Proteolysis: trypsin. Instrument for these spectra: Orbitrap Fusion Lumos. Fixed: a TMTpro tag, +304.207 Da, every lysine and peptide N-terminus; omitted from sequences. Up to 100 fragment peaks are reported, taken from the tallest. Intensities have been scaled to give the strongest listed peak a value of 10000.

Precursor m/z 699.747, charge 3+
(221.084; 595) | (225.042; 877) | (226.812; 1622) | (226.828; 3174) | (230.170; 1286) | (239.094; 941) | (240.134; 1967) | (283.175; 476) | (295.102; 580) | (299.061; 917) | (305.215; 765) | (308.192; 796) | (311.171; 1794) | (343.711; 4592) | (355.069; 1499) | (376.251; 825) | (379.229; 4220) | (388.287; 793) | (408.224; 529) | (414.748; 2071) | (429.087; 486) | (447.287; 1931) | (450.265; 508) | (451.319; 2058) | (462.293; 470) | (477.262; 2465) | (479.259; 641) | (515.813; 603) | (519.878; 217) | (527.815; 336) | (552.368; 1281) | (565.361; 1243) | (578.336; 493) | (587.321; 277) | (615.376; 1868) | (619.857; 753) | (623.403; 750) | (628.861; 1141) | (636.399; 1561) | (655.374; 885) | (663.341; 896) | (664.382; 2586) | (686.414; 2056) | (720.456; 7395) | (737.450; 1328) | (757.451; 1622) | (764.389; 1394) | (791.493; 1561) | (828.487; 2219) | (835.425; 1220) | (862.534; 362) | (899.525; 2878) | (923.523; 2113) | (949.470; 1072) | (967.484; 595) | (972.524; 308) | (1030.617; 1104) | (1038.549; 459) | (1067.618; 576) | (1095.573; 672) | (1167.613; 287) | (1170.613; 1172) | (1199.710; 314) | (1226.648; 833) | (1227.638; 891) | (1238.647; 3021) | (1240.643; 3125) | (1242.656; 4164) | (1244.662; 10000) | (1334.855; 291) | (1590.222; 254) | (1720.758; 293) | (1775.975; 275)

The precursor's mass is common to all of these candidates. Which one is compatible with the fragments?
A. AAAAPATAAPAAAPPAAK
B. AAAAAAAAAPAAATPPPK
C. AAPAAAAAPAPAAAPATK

Option C. Match counts for b and y ions: 5 for A, 3 for B and 16 for C.

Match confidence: secure
Fragment assignments: {"720.456": "y4", "899.525": "b8", "828.487": "b7", "451.319": "y1", "686.414": "b5", "240.134": "internal APA", "447.287": "b2", "615.376": "b4", "311.171": "internal APAA", "757.451": "b6", "791.493": "y5", "552.368": "y2", "1030.617": "y8", "376.251": "b1", "305.215": "intact tag", "623.403": "y3", "479.259": "internal PAPAAA", "515.813": "y8(2+)", "1067.618": "b10", "408.224": "internal PAPAA", "862.534": "y6"}
Likely also present: GDWTANK (2+, m/z 700.39): b2 477.262, y2 565.361, y3 636.399, b3 663.341, y4 737.450, b4 764.389, b5 835.425, y5 923.523, b6 949.470, y6 1038.549